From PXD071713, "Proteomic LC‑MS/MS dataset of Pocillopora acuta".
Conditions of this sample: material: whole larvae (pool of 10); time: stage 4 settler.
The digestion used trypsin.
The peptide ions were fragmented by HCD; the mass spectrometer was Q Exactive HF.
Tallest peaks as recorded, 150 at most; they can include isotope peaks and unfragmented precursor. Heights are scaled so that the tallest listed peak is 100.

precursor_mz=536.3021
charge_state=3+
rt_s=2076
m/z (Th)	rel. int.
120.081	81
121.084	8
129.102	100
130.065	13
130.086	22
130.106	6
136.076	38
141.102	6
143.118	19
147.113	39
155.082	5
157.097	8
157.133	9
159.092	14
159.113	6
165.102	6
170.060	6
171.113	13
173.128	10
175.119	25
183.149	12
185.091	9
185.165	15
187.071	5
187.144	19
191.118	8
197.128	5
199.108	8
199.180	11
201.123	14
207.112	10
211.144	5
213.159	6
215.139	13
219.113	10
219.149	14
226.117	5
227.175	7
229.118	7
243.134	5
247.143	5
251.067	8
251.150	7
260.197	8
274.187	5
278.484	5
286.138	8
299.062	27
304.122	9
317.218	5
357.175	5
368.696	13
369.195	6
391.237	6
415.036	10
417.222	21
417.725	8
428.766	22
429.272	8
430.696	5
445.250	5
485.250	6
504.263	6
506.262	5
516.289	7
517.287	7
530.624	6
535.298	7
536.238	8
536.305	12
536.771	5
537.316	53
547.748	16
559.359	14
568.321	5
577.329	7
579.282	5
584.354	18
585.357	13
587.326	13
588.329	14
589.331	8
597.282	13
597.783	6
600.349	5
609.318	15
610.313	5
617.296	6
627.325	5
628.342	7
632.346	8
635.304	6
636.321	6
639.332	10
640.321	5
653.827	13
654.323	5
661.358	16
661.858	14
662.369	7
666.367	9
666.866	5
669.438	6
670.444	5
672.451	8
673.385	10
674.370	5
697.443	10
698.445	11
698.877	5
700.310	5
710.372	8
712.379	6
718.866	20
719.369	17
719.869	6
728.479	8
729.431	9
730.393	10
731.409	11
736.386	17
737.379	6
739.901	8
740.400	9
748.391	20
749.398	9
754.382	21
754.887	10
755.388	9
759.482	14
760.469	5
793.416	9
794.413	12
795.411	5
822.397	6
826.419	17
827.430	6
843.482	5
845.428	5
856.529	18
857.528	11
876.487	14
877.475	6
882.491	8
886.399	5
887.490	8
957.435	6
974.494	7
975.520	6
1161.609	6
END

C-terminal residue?
Residue: lysine (K).

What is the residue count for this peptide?
Peptide length = 14 residues.

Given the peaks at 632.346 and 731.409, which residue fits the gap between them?
Here the gap is 99.063, a match for valine (V) with its residue mass of 99.068.

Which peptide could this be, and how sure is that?
KFAVDAVKLEDMIK - very strong, 99%

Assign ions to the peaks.
120.081 immonium F | 121.084 immonium F isotope | 129.102 y1-H2O | 130.086 y1-NH3 | 130.106 y1-H2O isotope | 147.113 y1 | 165.102 b3-H2O++ | 260.197 y2 | 286.138 internal-AVD | 357.175 internal-AVDA | 391.237 y3 | 506.262 y4 | 530.624 parent-NH3+++ | 617.296 y5-H2O | 632.346 b6 | 635.304 y5 | 666.367 y12++ | 666.866 y12++ isotope | 731.409 b7 | 739.901 y13++ | 740.400 y13++ isotope | 748.391 y6 | 749.398 y6 isotope | 876.487 y7 | 1161.609 y10
Likely interfering peptide: RIVSQLLTLM(+15.99)DGLK [z=3] - 317.218 y3 | 579.282 y5 | 584.354 b5 | 793.416 y7